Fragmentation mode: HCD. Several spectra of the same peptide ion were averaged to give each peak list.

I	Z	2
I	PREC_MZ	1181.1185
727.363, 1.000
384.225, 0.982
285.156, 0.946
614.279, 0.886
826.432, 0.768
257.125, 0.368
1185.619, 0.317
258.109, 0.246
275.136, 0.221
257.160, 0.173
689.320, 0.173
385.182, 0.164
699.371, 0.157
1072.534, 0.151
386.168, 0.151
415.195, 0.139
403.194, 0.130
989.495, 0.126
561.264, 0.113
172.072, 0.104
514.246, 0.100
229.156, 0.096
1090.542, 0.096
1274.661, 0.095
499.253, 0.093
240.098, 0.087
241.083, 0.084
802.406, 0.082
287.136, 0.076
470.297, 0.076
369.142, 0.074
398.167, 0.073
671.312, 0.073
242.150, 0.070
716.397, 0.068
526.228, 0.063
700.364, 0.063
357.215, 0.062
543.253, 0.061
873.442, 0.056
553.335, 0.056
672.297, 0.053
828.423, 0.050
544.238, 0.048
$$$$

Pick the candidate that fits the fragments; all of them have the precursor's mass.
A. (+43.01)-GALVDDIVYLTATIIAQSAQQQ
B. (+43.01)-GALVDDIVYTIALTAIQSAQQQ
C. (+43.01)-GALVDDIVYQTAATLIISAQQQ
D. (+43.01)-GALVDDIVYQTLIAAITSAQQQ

B, i.e. (+43.01)-GALVDDIVYTIALTAIQSAQQQ.

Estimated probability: 99%
Fragment annotation: 275.136 y2; 403.194 y3; 561.264 y5; 689.320 y6; 802.406 y7; 873.442 y8; 172.072 b2; 285.156 b3; 384.225 b4; 499.253 b5; 614.279 b6; 727.363 b7; 826.432 b8; 989.495 b9; 1090.542 b10; 1274.661 b12; 257.125 y2-H2O; 258.109 y2-NH3; 385.182 y3-H2O; 386.168 y3-NH3; 543.253 y5-H2O; 544.238 y5-NH3; 671.312 y6-H2O; 672.297 y6-NH3; 1072.534 b10-H2O; 1185.619 b11-H2O; 257.160 a3; 699.371 a7; 242.150 internal IQ; 287.136 internal QSA; 357.215 internal ALTA; 415.195 internal QSAQ; 700.364 a7 isotope